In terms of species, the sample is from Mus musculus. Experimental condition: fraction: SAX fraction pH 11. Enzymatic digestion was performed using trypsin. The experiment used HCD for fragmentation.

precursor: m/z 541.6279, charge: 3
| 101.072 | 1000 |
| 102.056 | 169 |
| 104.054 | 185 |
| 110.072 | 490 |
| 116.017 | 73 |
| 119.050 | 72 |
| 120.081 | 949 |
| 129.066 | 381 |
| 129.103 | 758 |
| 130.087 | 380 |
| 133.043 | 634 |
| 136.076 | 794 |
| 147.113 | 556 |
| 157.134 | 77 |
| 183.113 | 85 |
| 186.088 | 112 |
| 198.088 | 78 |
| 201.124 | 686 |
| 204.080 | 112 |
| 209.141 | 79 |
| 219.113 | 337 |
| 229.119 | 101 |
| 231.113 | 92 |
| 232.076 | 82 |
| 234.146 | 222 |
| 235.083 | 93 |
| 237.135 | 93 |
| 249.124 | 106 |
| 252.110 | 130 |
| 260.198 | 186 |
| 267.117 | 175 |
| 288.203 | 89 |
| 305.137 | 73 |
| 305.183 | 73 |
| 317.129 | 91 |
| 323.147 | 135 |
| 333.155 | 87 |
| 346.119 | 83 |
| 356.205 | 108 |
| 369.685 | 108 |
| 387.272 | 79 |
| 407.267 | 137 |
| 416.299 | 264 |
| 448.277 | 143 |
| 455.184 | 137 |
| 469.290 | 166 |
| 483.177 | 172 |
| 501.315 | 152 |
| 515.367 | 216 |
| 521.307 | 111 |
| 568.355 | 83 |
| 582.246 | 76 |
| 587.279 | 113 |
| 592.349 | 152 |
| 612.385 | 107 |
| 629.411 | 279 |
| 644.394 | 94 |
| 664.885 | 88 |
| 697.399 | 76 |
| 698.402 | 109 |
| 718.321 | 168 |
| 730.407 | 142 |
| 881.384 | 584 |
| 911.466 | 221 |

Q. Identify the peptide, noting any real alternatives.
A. YMDRSLDINVLRK (confidence 0.99)

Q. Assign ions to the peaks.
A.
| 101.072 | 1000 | ?
| 102.056 | 169 | ?
| 104.054 | 185 | imm(M)
| 110.072 | 490 | ?
| 116.017 | 73 | ?
| 119.050 | 72 | ?
| 120.081 | 949 | ?
| 129.066 | 381 | ?
| 129.103 | 758 | y1-H2O+
| 130.087 | 380 | y1-NH3+
| 133.043 | 634 | ?
| 136.076 | 794 | imm(Y)
| 147.113 | 556 | y1+
| 157.134 | 77 | ?
| 183.113 | 85 | ?
| 186.088 | 112 | ?
| 198.088 | 78 | ?
| 201.124 | 686 | ?
| 204.080 | 112 | ?
| 209.141 | 79 | ?
| 219.113 | 337 | ?
| 229.119 | 101 | ?
| 231.113 | 92 | ?
| 232.076 | 82 | ?
| 234.146 | 222 | ?
| 235.083 | 93 | ?
| 237.135 | 93 | ?
| 249.124 | 106 | ?
| 252.110 | 130 | ?
| 260.198 | 186 | ?
| 267.117 | 175 | a2+
| 288.203 | 89 | ?
| 305.137 | 73 | ?
| 305.183 | 73 | ?
| 317.129 | 91 | ?
| 323.147 | 135 | ?
| 333.155 | 87 | ?
| 346.119 | 83 | ?
| 356.205 | 108 | ?
| 369.685 | 108 | ?
| 387.272 | 79 | ?
| 407.267 | 137 | ?
| 416.299 | 264 | y3+
| 448.277 | 143 | ?
| 455.184 | 137 | ?
| 469.290 | 166 | ?
| 483.177 | 172 | ?
| 501.315 | 152 | ?
| 515.367 | 216 | y4+
| 521.307 | 111 | ?
| 568.355 | 83 | ?
| 582.246 | 76 | ?
| 587.279 | 113 | ?
| 592.349 | 152 | ?
| 612.385 | 107 | y5-NH3+
| 629.411 | 279 | y5+
| 644.394 | 94 | ?
| 664.885 | 88 | y11++
| 697.399 | 76 | ?
| 698.402 | 109 | ?
| 718.321 | 168 | ?
| 730.407 | 142 | y12++
| 881.384 | 584 | b7+
| 911.466 | 221 | ?
Probably mixed in: GAC[+57.0215]ANHVSTMANFLK/3 at m/z 540.93, with b2+ 129.066, y2+ 260.198, y3+ 407.267, y4+ 521.307, y5+ 592.349, y8+ 911.466